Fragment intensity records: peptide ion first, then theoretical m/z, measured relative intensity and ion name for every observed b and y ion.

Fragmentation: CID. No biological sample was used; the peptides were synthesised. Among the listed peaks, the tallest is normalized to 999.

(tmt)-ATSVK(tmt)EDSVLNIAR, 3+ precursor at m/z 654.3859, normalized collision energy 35
301.207 90 b1
359.240 10 y3
402.255 30 b2
444.251 20 y8 2+
473.283 110 y4
489.287 40 b3
537.832 130 b6 2+
586.367 80 y5
588.355 40 b4
595.345 999 b7 2+
638.861 370 b8 2+
685.436 30 y6
687.401 160 y10 2+
688.395 280 b9 2+
736.935 40 y11 2+
744.937 160 b10 2+
772.468 789 y7
780.451 190 y12 2+
801.959 519 b11 2+
830.975 240 y13 2+
858.501 150 b12 2+
887.495 90 y8
894.019 320 b13 2+
1016.537 60 y9
1373.795 10 y10

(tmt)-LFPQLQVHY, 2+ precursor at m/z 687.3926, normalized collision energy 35
319.140 320 y2
343.254 70 b1
418.208 80 y3
490.323 210 b2
546.267 30 y4
587.375 20 b3
596.856 919 b8 2+
659.351 40 y5
715.434 230 b4
828.518 130 b5
884.462 110 y7
956.577 410 b6
1031.531 70 y8
1055.645 999 b7

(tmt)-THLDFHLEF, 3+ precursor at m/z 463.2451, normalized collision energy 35
166.086 60 y1
234.642 20 b2 2+
291.184 20 b3 2+
295.129 20 y2
331.218 20 b1
348.698 50 b4 2+
404.187 10 y6 2+
408.213 999 y3
422.232 30 b5 2+
468.277 60 b2
490.761 240 b6 2+
547.303 200 b7 2+
611.825 340 b8 2+
692.340 20 y5
696.388 20 b4
807.367 30 y6
843.456 20 b5

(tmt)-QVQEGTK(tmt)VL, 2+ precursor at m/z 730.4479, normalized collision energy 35
231.170 41 y2
345.242 61 y4 2+
358.229 184 b1
457.297 122 b2
502.303 143 y7 2+
551.837 143 y8 2+
585.356 245 b3
588.428 265 y3
615.366 632 b7 2+
664.901 999 b8 2+
689.476 245 y4
714.398 918 b4
746.497 265 y5
771.420 102 b5
872.468 122 b6
875.540 122 y6
1003.599 143 y7
1102.667 326 y8
1229.725 163 b7

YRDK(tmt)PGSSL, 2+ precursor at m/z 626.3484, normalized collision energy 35
306.166 10 y3
320.172 120 b2
363.187 110 y4
396.732 160 b4 2+
409.253 10 y6 2+
435.199 999 b3
445.258 20 b5 2+
460.240 160 y5
466.766 10 y7 2+
473.769 80 b6 2+
517.285 80 b7 2+
544.817 50 y8 2+
560.801 260 b8 2+
792.457 50 b4
817.498 949 y6
932.525 130 y7

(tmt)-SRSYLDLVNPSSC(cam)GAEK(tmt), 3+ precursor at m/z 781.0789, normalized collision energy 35
317.202 10 b1
362.203 10 b4 2+
376.276 250 y1
397.207 30 y5 2+
418.745 50 b5 2+
440.723 20 y6 2+
473.303 50 b2
476.258 629 b6 2+
484.239 10 y7 2+
505.318 200 y2
532.801 639 b7 2+
560.335 20 b3
576.355 160 y3
582.335 270 b8 2+
589.787 80 y9 2+
633.377 370 y4
639.356 999 b9 2+
687.883 130 b10 2+
695.864 40 y11 2+
723.399 70 b4
731.399 200 b11 2+
753.377 400 y12 2+
774.915 10 b12 2+
793.408 200 y5
809.919 50 y13 2+
836.483 50 b5
854.930 80 b13 2+
880.440 330 y6
883.441 130 b14 2+
891.451 20 y14 2+
918.959 220 b15 2+
934.967 70 y15 2+
951.510 140 b6
967.472 150 y7
983.481 180 b16 2+
1013.017 20 y16 2+
1064.594 689 b7
1163.662 220 b8
1178.567 140 y9
1277.705 300 b9
1390.720 110 y11

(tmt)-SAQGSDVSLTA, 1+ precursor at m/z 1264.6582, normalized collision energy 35
388.239 27 b2
516.298 137 b3
573.319 68 b4
660.351 96 b5
775.378 999 b6
874.447 329 b7
961.479 274 b8
1074.563 137 b9
1175.611 68 b10